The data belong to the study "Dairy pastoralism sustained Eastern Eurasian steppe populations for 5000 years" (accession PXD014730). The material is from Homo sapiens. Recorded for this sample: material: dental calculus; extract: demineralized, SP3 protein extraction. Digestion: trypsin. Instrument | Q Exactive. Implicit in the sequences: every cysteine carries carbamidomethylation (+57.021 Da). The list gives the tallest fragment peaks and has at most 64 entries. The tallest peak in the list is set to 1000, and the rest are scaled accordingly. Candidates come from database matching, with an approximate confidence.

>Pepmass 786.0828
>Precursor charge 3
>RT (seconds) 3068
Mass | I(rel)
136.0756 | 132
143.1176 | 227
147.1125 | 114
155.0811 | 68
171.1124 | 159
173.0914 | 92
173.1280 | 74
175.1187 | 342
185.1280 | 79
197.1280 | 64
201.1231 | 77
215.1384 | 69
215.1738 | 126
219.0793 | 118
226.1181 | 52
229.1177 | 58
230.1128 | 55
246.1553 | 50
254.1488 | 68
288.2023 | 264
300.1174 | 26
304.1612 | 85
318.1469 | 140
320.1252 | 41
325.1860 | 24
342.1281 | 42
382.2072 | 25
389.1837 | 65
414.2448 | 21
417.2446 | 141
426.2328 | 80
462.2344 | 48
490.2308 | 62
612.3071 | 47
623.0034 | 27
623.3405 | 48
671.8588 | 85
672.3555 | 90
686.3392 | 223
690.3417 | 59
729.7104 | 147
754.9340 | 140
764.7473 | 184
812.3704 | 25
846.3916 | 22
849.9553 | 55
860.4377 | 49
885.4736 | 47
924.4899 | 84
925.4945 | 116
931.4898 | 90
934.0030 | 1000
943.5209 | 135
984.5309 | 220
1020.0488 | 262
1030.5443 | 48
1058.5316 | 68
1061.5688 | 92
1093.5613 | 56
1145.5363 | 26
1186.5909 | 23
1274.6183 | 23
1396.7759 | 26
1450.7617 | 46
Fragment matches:
175.1187: y1
288.2023: y2
417.2446: y3
943.5209: y8
1058.5316: y9
1186.5909: y10
671.8588: y11 2+
849.9553: y14 2+
885.4736: y15 2+
934.0030: y16 2+
984.5309: y17 2+
1020.0488: y18 2+
1093.5613: y19 2+
171.1124: b2
318.1469: b3
389.1837: b4
490.2308: b5
1061.5688: y19-CH4SO 2+
254.1488: b3-CH4SO
325.1860: b4-CH4SO
426.2328: b5-CH4SO
143.1176: a2
462.2344: a5
764.7473: p-CH4SO 3+
155.0811: internal-AT-H2O
173.0914: internal-AT
185.1280: internal-IA
201.1231: internal-LN(deam)-CO
219.0793: internal-M(ox)A
229.1177: internal-LN(deam)
320.1252: internal-M(ox)AT
672.3555: y11 2+ iso1
Rank 1: GLM(ox)ATPAKLN(deam)RQN(deam)QIAVDEIR
Est. probability: 75%
Could also be: GLM(ox)ATPAKLN(deam)RQ(deam)NQIAVDEIR - 5%; GLM(ox)ATPAKLNRQ(deam)N(deam)QIAVDEIR - 5%; GLM(ox)ATPAKLN(deam)RQNQ(deam)IAVDEIR - 5%
Positional isomers that this scan does not fully resolve.
Species: Homo sapiens